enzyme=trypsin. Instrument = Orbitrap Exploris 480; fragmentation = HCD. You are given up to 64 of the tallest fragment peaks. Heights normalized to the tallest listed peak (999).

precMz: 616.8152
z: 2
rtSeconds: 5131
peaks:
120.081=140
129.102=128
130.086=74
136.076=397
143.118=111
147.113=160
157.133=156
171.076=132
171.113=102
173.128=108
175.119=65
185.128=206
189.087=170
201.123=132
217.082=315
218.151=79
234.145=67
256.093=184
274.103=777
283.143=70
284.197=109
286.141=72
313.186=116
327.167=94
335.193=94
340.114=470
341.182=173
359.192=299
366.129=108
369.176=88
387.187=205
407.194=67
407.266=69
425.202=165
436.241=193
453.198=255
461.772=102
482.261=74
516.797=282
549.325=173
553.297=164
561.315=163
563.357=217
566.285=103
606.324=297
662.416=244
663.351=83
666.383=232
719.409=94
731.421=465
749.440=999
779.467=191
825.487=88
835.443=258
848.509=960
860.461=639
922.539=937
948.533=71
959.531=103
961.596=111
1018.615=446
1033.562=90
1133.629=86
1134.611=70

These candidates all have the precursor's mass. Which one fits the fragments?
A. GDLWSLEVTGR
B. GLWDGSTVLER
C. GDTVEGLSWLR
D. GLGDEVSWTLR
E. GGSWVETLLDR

Candidate C. The b and y ions that match come to 2 for A, 2 for B, 6 for C, 2 for D and 1 for E.

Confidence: 0.99
Peak assignments: 175.119 y(1); 256.093 b(3)-18; 274.103 b(3); 561.315 y(4); 731.421 y(6); 860.461 y(7); 959.531 y(8)